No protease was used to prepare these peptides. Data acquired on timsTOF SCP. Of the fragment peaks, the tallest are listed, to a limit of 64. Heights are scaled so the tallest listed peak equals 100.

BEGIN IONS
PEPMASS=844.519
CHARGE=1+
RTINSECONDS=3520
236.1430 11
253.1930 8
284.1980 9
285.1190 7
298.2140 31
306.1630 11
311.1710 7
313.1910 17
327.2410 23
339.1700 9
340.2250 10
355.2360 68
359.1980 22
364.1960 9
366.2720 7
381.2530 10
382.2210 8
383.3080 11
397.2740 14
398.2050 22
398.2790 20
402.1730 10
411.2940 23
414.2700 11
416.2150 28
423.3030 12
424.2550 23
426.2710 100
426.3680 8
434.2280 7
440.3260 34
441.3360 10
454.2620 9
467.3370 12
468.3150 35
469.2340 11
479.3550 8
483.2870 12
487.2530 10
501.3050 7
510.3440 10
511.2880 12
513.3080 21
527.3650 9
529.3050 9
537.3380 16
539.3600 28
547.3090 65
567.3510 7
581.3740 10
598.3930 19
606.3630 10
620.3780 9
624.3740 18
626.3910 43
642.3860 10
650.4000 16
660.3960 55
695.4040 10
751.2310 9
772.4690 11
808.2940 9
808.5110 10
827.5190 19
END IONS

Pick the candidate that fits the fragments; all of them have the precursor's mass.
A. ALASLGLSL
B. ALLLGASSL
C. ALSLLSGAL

(B)
Ion matches (b and y): 3 for A, 9 for B and 2 for C.

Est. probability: 99%
Annotation: internal LLG (284.1980) | b3 (298.2140) | y3 (306.1630) | internal LLGA (355.2360) | y4-H2O (359.1980) | a4 (383.3080) | b4 (411.2940) | y5-H2O (416.2150) | y5 (434.2280) | a5 (440.3260) | a5 M+1 (441.3360) | b5 (468.3150) | y6-H2O (529.3050) | b6 (539.3600) | y6 (547.3090) | a7 (598.3930) | b7 (626.3910) | y7-H2O (642.3860) | y7 (660.3960) | b8-H2O (695.4040)